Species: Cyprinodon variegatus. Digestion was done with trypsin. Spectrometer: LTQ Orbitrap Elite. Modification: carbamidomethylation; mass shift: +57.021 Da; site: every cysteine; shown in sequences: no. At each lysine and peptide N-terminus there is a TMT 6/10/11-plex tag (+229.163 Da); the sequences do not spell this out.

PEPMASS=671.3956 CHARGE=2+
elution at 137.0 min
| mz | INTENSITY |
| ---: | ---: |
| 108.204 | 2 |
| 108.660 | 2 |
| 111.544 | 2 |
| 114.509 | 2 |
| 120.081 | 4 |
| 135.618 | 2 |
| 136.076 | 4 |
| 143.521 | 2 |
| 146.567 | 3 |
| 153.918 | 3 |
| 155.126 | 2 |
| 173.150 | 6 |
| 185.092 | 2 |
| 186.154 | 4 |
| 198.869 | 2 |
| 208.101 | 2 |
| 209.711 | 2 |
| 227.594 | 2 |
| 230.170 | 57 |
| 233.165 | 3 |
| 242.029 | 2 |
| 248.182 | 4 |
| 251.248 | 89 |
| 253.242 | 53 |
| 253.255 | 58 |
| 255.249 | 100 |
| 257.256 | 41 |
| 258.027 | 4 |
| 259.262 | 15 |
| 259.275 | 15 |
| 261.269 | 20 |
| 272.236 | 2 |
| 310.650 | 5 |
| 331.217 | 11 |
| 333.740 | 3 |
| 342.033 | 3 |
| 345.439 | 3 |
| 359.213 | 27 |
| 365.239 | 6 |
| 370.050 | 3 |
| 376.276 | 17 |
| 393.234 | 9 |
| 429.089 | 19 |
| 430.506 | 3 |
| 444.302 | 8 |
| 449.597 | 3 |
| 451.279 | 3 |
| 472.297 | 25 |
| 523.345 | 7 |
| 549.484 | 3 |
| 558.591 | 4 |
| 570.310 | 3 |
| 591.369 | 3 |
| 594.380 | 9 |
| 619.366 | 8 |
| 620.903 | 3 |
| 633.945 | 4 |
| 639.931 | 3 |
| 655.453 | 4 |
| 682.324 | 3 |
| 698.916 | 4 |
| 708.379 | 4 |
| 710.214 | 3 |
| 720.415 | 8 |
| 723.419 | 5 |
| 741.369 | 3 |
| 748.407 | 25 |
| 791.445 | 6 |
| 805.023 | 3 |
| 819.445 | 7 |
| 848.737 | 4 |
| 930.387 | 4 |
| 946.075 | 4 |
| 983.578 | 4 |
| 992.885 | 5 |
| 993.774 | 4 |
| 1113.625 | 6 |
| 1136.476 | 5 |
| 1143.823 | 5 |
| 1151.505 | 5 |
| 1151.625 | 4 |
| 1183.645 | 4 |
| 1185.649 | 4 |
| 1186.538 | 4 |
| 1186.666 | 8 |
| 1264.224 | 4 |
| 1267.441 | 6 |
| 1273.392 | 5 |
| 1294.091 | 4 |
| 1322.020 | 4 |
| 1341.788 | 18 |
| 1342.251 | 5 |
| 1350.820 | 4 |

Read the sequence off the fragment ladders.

The 2+ precursor at m/z 671.3956 corresponds to a neutral mass of 1340.777 Da.

y ladder, read from the C-terminal end, beginning with water plus a proton (19.018):
y1 376.276: +357.258 = K(+229.16)
y2 523.345: +147.069 = F
y3 594.380: +71.035 = A
y4 723.419: +129.039 = E
y6 983.578: +260.159 = a gap that may be F + L/I (this step gives no order)
The gap from the last y ion to the whole peptide (MH+) is 358.21, which corresponds to E with the terminal +229.16

Beginning at a proton (1.007), read the b ions from the N-terminus:
b1 359.213: +358.206 = E with the terminal +229.16
b2 472.297: +113.084 = L/I
b3 619.366: +147.069 = F
b4 748.407: +129.041 = E
b5 819.445: +71.038 = A
From the last b ion up to MH+ less water: 504.33 = a gap that may be F + K(+229.16) (this step gives no order)

The spectrum is assigned to ELFEAFK, calculated mass 1340.775 Da. The ladders do not distinguish L from I.

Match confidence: 99%
Peak assignments:
immonium F 120.081
tag ion 230.170
a1 331.217
b1 359.213
y1 376.276
a2 444.302
b2 472.297
y2 523.345
a3 591.369
y3 594.380
b3 619.366
a4 720.415
y4 723.419
b4 748.407
a5 791.445
b5 819.445
y6 983.578
p 1341.788